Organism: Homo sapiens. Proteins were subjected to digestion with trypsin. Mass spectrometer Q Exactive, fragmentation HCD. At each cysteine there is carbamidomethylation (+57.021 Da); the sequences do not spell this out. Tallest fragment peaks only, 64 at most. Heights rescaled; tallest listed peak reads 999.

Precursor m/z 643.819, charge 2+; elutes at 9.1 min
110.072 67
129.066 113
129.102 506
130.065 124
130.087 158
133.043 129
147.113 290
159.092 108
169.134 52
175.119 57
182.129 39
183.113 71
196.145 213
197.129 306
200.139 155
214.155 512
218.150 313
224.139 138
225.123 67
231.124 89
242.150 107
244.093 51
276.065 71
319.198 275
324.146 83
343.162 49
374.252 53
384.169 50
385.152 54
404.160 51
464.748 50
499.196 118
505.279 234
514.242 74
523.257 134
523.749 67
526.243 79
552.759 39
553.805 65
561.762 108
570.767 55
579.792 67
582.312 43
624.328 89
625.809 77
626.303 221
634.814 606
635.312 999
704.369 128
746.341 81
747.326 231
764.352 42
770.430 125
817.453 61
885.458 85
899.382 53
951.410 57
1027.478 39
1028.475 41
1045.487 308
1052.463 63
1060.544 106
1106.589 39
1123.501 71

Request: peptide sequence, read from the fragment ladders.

In neutral form, the 2+ precursor at m/z 643.819 has a mass of 1285.623 Da.

y series, reading in from the C-terminus, initial value water plus a proton (19.018):
y1 147.113: +128.095 = K
y2 218.150: +71.037 = A
y3 319.198: +101.048 = T
y4 505.279: +186.081 = W
y6 770.430: +265.151 = possibly H + K (order not shown)
y7 885.458: +115.028 = D
y8 1045.487: +160.029 = C(+57.02)
MH+ minus the last y ion: 241.14 = possibly L/I + Q (order not shown)

Together the steps give <gap 241.14>CD<gap 265.151>WTAK, with each open stretch written as its mass.

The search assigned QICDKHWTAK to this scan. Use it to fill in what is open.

QI accounts for the 241.14 gap (calc. 241.143).
KH accounts for the 265.151 gap (calc. 265.154).
Total: 1285.624 Da calculated, 1285.623 Da from the precursor.

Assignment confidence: very high
Fragment ions: imm H = 110.072, y1-H2O = 129.102, y1-NH3 = 130.087, imm C(cam) = 133.043, y1 = 147.113, imm W = 159.092, y2-H2O = 200.139, a2 = 214.155, y2 = 218.150, b2-H2O = 224.139, b2-NH3 = 225.123, b2 = 242.150, int CD = 276.065, y3 = 319.198, int HW = 324.146, b3-H2O = 384.169, b3-NH3 = 385.152, int CDK = 404.160, b4-H2O = 499.196, y4 = 505.279, y8-H2O(2+) = 514.242, b8-H2O(2+) = 526.243, b9-H2O(2+) = 561.762, b9(2+) = 570.767, y9(2+) = 579.792, y5-H2O = 624.328, parent-H2O(2+) = 634.814, parent-NH3(2+) = 635.312, b6-H2O = 764.352, y6 = 770.430, y7 = 885.458, b7-NH3 = 951.410, y8-H2O = 1027.478, y8-H2O isotope = 1028.475, y8 = 1045.487, b8-NH3 = 1052.463, b9-NH3 = 1123.501